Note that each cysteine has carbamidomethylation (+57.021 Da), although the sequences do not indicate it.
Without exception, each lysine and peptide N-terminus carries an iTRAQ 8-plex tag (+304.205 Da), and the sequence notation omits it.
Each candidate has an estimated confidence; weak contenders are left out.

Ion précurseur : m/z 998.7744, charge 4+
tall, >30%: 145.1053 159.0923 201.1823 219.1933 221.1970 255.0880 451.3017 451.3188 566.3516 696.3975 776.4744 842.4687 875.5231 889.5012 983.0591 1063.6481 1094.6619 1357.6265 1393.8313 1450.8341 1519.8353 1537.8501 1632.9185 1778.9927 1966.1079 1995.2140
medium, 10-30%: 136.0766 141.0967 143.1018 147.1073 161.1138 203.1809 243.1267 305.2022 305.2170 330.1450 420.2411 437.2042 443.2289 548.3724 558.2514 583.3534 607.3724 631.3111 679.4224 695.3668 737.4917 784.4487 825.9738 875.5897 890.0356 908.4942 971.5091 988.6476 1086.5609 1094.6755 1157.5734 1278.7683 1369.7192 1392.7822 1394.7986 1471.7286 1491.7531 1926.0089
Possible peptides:
- KIEDAIDGSIQWLDSNQLAEADEFEDK 99%
Modifications: only the fixed ones
Chemical formula: C154[13C]21H275N42[15N]3O60
Mass error: +5.5 ppm
Cleavages seen: 15 of 26
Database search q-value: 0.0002
Protein: Heat shock cognate 70 kDa protein (Ahy_A04g017192, A0A445DA84)
Location: 402-428
Species: Arachis hypogaea
Measured neutral mass: 3991.068 Da
Residues whose order the peaks leave open: K1-D4, L13-L18, A19-E20, A21-D22, F24-E25
Peak labels: 159.0923: immonium W | 451.3188: y1 | 566.3516: y2 | 583.3534: b5++ | 825.9738: b10++ | 842.4687: y4 | 971.5091: y5 | 983.0591: b12++ | 1094.6619: b4 | 1157.5734: y7 | 1278.7683: b6 | 1357.6265: y9 | 1393.8313: b7 | 1450.8341: b8 | 1519.8353: b9-H2O | 1537.8501: b9 | 1632.9185: b10-H2O | 1778.9927: b11

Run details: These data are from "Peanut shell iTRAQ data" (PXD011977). The sample was sourced from Arachis hypogaea. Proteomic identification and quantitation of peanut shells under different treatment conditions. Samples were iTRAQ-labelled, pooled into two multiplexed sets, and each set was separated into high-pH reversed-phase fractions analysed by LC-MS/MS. Sample details: run type: fraction series; material: shell; extract: high-pH reversed-phase peptide fraction; itraq channels: mixed treatment conditions. The digesting enzyme was trypsin. The measurements were made on TripleTOF 5600.